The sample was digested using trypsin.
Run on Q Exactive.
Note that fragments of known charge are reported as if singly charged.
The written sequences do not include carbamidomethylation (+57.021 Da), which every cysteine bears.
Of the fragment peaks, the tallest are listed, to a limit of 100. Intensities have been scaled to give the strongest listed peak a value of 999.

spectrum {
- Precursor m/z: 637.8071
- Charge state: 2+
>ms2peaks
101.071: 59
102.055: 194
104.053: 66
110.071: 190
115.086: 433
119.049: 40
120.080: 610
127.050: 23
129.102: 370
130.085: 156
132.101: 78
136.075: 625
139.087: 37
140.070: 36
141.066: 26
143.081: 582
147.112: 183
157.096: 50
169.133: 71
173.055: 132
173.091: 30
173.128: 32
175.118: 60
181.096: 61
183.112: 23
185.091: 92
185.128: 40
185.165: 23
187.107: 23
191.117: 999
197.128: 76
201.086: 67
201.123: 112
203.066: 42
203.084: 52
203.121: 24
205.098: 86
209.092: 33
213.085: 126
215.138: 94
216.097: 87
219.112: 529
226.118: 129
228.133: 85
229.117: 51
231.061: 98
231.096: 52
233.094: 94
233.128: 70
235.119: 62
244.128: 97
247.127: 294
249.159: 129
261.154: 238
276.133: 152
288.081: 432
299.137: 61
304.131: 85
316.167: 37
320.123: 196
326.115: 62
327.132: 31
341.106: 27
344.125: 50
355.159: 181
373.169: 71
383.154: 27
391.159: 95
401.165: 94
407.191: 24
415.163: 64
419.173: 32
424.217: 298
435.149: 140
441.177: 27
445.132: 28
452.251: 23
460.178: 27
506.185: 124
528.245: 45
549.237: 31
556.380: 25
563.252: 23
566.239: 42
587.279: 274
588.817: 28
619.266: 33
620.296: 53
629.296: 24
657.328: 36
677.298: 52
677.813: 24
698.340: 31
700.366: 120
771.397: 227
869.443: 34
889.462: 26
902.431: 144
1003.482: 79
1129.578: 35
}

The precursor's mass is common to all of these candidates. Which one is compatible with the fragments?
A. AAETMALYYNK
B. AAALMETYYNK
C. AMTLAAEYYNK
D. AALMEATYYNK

AAETMALYYNK, listed as A. The number of matched b and y ions is 10 for A, 5 for B, 6 for C and 5 for D.

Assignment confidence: 0.99
Labelled peaks:
mz,ion
147.112,y1
261.154,y2
424.217,y3
587.279,y4
700.366,y5
771.397,y6
902.431,y7
1003.482,y8
143.081,b2
373.169,b4
129.102,y1-H2O
130.085,y1-NH3
407.191,y3-NH3
355.159,b4-H2O
115.086,a2
244.128,a3
629.296,precursor-NH3^2+
304.131,internal-TMA
316.167,internal-MAL
441.177,internal-YYN
102.055,immonium E
104.053,immonium M
136.075,immonium Y